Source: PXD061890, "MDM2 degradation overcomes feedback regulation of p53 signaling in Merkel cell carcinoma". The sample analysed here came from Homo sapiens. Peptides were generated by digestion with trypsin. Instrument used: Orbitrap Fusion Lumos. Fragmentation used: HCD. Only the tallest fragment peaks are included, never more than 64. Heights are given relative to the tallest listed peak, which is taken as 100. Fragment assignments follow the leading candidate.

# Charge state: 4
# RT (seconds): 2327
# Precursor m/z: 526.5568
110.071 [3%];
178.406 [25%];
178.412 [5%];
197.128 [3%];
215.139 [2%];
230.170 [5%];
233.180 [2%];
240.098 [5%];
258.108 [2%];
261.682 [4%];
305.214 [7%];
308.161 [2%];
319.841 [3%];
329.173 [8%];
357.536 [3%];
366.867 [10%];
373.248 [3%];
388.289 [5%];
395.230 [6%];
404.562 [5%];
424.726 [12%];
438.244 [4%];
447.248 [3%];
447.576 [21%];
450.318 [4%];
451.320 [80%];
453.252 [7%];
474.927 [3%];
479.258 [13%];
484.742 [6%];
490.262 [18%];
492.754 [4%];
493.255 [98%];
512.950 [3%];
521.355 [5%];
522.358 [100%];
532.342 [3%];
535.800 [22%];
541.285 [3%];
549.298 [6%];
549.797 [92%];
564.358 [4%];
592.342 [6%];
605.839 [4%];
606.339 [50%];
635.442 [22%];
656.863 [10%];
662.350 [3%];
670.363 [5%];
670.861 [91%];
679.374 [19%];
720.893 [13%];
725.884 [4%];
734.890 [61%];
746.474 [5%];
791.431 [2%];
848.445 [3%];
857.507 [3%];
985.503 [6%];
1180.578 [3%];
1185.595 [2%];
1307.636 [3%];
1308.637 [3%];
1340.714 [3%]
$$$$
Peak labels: 451.320 is y1 +K[TMTpro], 522.358 is y2 +A, 261.682 is y2(2+), 635.442 is y3 +L, 848.445 is b4, 424.726 is b4(2+), 985.503 is b5 +H, 493.255 is b5(2+), 329.173 is b5(3+), 549.797 is b6(2+) +L, 366.867 is b6(3+), 606.339 is b7(2+) +L, 404.562 is b7(3+), 1340.714 is b8 +E, 670.861 is b8(2+), 447.576 is b8(3+), 734.890 is b9(2+) +Q, 490.262 is b9(3+), 791.431 is b10(2+) +L, 746.474 is y4-17, 484.742 is b5-17(2+), 541.285 is b6-17(2+), 662.350 is b8-17(2+), 725.884 is b9-18(2+), 240.098 is int(EQ-18), 258.108 is int(EQ), 110.071 is imm(H), 305.214 is intact tag
Call: [TMTpro]-EREEHLLEQLAK[TMTpro]
Posterior probability: 99%
Chemical formula: C80[13C]14H157N21[15N]4O28; Precursor mass error: -0.0 ppm; Intensity explained: 77%; Bond coverage: 8 of 11; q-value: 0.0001; Species: Homo sapiens; Precursor neutral mass: 2102.198 Da; Order taken from the database: E1-E4